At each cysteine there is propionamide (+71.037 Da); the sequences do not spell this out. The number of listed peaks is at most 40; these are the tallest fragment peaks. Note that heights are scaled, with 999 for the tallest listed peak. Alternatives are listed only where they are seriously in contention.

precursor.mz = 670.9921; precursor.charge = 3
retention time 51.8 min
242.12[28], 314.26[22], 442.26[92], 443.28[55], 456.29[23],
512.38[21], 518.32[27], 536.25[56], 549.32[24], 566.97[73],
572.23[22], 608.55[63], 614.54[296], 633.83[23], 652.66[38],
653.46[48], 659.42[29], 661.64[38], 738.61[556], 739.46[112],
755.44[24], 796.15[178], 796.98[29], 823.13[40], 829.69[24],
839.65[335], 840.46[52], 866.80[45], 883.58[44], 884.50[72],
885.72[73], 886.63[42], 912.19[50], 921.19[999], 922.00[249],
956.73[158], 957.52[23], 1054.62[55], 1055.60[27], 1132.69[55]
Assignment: VAYSDPFVPSFEHM[+15.9949]QLK
Assignment confidence: 99%
Molecular formula: C93H135N21O27S | Share of listed intensity explained: 65% | Cleavages seen: 6 of 16 | Measured neutral mass: 2009.954 Da
Fragment matches: {"y2-H2O": 242.12, "b5": 536.25, "y9^2": 566.97, "y15^3": 614.54, "y12^2": 738.61, "y13^2": 796.15, "y14^2": 839.65, "y15^2": 921.19, "y16^2": 956.73, "y9": 1132.69}

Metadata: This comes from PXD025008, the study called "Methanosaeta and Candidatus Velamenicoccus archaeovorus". Enzyme: trypsin. MS/MS on LTQ Orbitrap Velos, fragmentation by CID. The fragment scans are low resolution (about ±0.5 m/z).